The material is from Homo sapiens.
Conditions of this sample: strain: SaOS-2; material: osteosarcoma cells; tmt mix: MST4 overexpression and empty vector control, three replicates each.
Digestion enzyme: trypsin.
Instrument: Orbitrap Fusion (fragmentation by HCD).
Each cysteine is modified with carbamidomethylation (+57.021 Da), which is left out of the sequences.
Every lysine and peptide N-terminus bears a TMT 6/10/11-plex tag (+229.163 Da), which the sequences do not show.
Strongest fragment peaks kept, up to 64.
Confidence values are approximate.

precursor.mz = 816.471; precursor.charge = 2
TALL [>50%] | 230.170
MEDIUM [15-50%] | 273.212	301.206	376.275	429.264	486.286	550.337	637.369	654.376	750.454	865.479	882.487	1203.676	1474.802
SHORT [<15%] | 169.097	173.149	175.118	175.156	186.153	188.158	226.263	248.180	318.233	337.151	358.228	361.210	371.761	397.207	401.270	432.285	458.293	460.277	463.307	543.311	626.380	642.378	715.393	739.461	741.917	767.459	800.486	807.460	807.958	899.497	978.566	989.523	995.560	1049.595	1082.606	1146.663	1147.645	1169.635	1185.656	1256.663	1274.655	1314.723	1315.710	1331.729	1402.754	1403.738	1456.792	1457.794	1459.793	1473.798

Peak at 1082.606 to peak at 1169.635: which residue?
That is a gap of 87.029, so it matches serine (S) (residue mass 87.032).

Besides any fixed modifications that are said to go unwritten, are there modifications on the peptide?
Modifications to report: none.

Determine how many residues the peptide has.
Residue count: 12.

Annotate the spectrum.
- 169.097: int. PA
- 230.170: cleaved tag
- 273.212: a1
- 301.206: b1
- 376.275: y1
- 397.207: int. PAID
- 401.270: a2
- 429.264: b2
- 458.293: a3
- 463.307: y2
- 486.286: b3
- 550.337: y3
- 626.380: a5
- 637.369: y4
- 654.376: b5
- 739.461: a6
- 750.454: y5
- 767.459: b6
- 807.460: p-H2O(2+)
- 807.958: p-NH3(2+)
- 865.479: y6
- 882.487: b7
- 978.566: y7
- 1049.595: y8
- 1082.606: b9
- 1146.663: y9
- 1169.635: b10
- 1185.656: y10-H2O
- 1203.676: y10
- 1256.663: b11
- 1331.729: y11

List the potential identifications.
AQGPAIDLSSSK (confidence 0.99)

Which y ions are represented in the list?
y1, y2, y3, y4, y5, y6, y7, y8, y9, y10 and y11.

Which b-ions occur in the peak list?
b1, b2, b3, b5, b6, b7, b9, b10 and b11.

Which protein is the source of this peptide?
Formin-like protein 2 (FMNL2, Q96PY5), residues 669 to 680.